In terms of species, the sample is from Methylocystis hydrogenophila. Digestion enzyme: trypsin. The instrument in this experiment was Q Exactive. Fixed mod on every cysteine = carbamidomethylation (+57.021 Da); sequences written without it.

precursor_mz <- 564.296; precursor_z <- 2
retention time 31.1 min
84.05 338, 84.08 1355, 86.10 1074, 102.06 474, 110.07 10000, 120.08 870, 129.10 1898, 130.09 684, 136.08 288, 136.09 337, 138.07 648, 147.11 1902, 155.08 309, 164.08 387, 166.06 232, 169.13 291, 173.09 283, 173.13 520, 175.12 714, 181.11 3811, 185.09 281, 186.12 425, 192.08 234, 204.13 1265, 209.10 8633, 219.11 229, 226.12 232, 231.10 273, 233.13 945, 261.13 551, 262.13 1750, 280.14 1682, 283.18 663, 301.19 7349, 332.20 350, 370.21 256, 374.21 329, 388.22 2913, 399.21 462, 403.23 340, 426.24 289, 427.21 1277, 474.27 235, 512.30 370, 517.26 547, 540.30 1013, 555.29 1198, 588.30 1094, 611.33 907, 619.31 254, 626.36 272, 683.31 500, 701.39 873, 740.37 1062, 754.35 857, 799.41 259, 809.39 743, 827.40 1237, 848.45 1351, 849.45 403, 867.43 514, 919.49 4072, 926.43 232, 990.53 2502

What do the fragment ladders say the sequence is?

Neutral mass 1126.577 Da (precursor m/z 564.296, 2+).

Beginning at water plus a proton (19.018), read the y ions from the C-terminus:
y1 147.11: +128.09 = K
y2 204.13: +57.02 = G
y3 301.19: +97.06 = P
y4 388.22: +87.03 = S
y5 517.26: +129.04 = E
y6 588.30: +71.04 = A
y7 701.39: +113.09 = L/I
y8 848.45: +147.06 = F
y9 919.49: +71.04 = A
y10 990.53: +71.04 = A
Gap from the last y ion to MH+: 137.05 = H

b ions read from the N-terminal end; the starting point is a proton (1.007):
b2 209.10: +208.09 = a gap that fits A + H (order open)
b3 280.14: +71.04 = A
b4 427.21: +147.07 = F
b5 540.30: +113.09 = L/I
b6 611.33: +71.03 = A
b7 740.37: +129.04 = E
b8 827.40: +87.03 = S
Whole peptide (MH+, less water) minus the last b ion: 282.17 = an unresolved gap

The peptide that matches is HAAFLAESPGK, with a calculated mass of 1126.577 Da. Note that the steps do not separate L from I.

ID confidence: 99%
Peak labels:
imm E-H2O	84.05
imm K-NH3	84.08
imm L/I	86.10
imm E	102.06
imm H	110.07
imm F	120.08
y1-H2O	129.10
y1-NH3	130.09
y1	147.11
PG internal	155.08
a2	181.11
SP internal	185.09
y2-H2O	186.12
y2	204.13
b2	209.10
AF internal	219.11
b3-H2O	262.13
b3	280.14
y3-H2O	283.18
y3	301.19
AFL internal	332.20
y4-H2O	370.21
y4	388.22
a4	399.21
AAFL internal	403.23
b4	427.21
y5	517.26
b5	540.30
parent-H2O++	555.29
y6	588.30
b6	611.33
y7	701.39
b7	740.37
a8	799.41
b8-H2O	809.39
b8	827.40
y8	848.45
y9	919.49
y10	990.53